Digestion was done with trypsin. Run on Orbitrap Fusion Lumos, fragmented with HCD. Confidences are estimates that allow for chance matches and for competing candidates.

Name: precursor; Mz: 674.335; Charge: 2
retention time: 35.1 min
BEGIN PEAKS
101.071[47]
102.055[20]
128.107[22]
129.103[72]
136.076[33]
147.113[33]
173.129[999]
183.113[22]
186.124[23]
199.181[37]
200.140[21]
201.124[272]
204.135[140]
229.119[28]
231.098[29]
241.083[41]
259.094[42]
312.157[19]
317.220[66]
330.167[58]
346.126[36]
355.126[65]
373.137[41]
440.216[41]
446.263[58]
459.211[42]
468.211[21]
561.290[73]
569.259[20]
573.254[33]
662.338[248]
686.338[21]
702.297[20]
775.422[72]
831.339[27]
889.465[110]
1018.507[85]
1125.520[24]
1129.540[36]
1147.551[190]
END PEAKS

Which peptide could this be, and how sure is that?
{"TVEENITDEIGK": "confident"}

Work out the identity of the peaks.
147.113 [y1], 204.135 [y2], 317.220 [y3], 446.263 [y4], 561.290 [y5], 662.338 [y6], 775.422 [y7], 889.465 [y8], 1018.507 [y9], 1147.551 [y10], 201.124 [b2], 330.167 [b3], 459.211 [b4], 573.254 [b5], 686.338 [b6], 129.103 [y1-H2O], 186.124 [y2-H2O], 1129.540 [y10-H2O], 183.113 [b2-H2O], 312.157 [b3-H2O], 173.129 [a2], 229.119 [int. VE], 231.098 [int. EE-CO], 241.083 [int. EE-H2O], 259.094 [int. EE], 346.126 [int. TDE], 355.126 [int. EEN-H2O], 373.137 [int. EEN], 102.055 [E immonium]